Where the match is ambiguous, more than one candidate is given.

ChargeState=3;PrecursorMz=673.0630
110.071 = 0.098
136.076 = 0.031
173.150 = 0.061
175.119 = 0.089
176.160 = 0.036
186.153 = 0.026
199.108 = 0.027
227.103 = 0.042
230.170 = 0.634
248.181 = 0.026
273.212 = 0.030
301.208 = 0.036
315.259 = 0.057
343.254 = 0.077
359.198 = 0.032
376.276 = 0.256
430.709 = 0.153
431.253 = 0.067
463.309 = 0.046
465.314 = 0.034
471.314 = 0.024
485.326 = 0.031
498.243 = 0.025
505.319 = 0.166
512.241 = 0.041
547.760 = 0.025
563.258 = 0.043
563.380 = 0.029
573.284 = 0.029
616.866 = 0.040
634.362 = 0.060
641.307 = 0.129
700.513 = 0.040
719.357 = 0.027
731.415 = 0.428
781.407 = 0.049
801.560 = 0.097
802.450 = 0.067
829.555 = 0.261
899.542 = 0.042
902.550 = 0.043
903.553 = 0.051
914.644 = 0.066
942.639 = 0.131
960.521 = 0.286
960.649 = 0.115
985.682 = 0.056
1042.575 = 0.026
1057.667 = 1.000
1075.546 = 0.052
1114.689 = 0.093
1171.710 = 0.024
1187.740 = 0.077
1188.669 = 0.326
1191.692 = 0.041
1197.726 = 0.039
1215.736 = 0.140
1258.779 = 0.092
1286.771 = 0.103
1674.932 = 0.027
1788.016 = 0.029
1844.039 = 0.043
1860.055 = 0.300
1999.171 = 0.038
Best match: [+229.1629]-LK[+229.1629]ELN[+0.9840]GTAPEEK[+229.1629], very strong, 99%
Modifications: a TMT 6/10/11-plex tag on the N-terminus, a TMT 6/10/11-plex tag on K2, deamidation on N5 and a TMT 6/10/11-plex tag on K12
Chemical formula: C81[13C]12H156N17[15N]3O28
Calculated monoisotopic mass: 2016.1712 Da
Intensity explained: 65%
Taxon: Homo sapiens
Residues the ladder does not order: none
Interpreted peaks: internal PE-CO 199.108, internal PE 227.103, whole tag 230.170, a1 315.259, b1 343.254, y1 376.276, b4-NH3²⁺ 463.309, y2 505.319, y3 634.362, b2 700.513, y4 731.415, a3 801.560, y5 802.450, b3 829.555, a4 914.644, b4 942.639, y7 960.521, b5 1057.667, y8 1075.546, b6 1114.689, a7 1187.740, b7-H2O 1197.726, b7 1215.736, a8 1258.779, b8 1286.771, y11 1674.932

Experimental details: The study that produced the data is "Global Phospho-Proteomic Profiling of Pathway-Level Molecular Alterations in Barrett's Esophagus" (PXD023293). In terms of species, the sample is from Homo sapiens. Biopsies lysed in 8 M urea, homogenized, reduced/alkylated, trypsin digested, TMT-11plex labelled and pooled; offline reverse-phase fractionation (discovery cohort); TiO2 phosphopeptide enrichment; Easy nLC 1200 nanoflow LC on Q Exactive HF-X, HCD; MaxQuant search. Sample details: material: esophageal biopsy; multiplexed: Barrett's esophagus, paired adjacent normal and non-Barrett's control biopsies. Enzyme used for proteolysis: trypsin. Spectra were acquired on Q Exactive HF-X. The software merged each recognised isotope cluster into one peak at charge 1.